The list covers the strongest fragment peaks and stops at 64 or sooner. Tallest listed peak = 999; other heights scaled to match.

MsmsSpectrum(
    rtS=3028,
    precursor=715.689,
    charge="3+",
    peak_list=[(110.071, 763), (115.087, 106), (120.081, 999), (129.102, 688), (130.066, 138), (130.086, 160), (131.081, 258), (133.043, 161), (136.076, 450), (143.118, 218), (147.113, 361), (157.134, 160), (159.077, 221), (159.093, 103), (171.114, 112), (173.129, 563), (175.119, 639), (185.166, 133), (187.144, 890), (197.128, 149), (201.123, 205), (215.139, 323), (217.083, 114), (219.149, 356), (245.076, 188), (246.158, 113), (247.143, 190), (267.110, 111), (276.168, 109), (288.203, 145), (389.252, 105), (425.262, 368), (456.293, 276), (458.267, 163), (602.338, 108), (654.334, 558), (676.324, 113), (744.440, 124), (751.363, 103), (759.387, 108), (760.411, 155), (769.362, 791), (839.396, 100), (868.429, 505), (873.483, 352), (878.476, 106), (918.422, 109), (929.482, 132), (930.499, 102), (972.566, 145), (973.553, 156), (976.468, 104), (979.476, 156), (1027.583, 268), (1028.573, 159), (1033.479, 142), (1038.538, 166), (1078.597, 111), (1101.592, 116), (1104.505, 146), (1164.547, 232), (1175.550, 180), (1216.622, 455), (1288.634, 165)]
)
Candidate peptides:
  VFFVHEGYQGLVDGGDHIR, very high, 99%
Backbone bonds with an ion: 11 of 18
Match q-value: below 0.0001
From protein: ATP-dependent 6-phosphofructokinase, muscle type (PFKM, P00511)
Protein positions: 48-66
Precursor neutral mass: 2144.045 Da
Peak identities:
110.071: imm(H)
120.081: imm(F)
136.076: imm(Y)
175.119: y1
219.149: a2
247.143: b2
288.203: y2
425.262: y3
654.334: y6
759.387: b6
769.362: y7
868.429: y8
979.476: b8
1038.538: y10
1164.547: b10
Probably mixed in: SADESGQALLAAGHYASDEVR, 3+, precursor 716.34. Ions: b2 159.077, y6 676.324, y7 839.396, y10 1104.505, y11 1175.550, y12 1288.634

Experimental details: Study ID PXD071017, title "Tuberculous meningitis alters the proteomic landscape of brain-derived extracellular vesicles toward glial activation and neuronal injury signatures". Taxonomy: Oryctolagus cuniculus. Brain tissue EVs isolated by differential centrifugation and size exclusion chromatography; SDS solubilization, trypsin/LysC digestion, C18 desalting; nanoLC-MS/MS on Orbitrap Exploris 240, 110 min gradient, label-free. Sample details: material: brain-derived extracellular vesicles. The proteins underwent trypsin digestion. For these measurements the instrument was Orbitrap Exploris 240.